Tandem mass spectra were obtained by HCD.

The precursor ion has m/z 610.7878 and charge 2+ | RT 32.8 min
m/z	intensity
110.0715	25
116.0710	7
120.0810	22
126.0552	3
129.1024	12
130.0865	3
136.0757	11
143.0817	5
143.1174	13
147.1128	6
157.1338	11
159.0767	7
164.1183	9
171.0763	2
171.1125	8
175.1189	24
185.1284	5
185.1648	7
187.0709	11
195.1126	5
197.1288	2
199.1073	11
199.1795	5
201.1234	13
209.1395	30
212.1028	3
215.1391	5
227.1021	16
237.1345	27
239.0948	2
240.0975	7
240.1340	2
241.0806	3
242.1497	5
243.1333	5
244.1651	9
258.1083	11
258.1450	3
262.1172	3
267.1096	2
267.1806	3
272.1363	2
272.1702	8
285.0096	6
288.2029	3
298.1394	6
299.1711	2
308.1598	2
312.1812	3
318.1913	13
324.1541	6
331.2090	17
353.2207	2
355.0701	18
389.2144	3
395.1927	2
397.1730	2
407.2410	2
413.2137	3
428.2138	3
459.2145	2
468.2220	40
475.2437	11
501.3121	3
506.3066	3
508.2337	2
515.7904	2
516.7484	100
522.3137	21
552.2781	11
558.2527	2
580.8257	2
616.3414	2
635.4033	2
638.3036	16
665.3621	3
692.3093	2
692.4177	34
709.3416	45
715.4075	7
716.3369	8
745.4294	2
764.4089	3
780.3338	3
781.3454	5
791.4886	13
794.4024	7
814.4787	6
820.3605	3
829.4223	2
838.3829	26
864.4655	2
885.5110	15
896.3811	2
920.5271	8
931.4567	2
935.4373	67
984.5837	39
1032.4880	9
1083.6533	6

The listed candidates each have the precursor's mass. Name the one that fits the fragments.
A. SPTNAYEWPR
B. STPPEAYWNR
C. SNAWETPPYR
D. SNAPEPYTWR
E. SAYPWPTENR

The answer is B.

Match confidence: 0.99
Annotated peaks:
mz,ion
175.1189,y1 +R
475.2437,y3 +WN
638.3036,y4 +Y
709.3416,y5 +A
838.3829,y6 +E
935.4373,y7 +P
468.2220,y7^2
1032.4880,y8 +P
516.7484,y8^2
272.1363,y2-17
692.3093,y5-17
459.2145,y7-18^2
508.2337,y8-17^2
171.0763,b2-18
258.1450,a3
298.1394,internal PEA
324.1541,internal PPE
395.1927,internal PPEA
558.2527,internal PPEAY
136.0757,Y immonium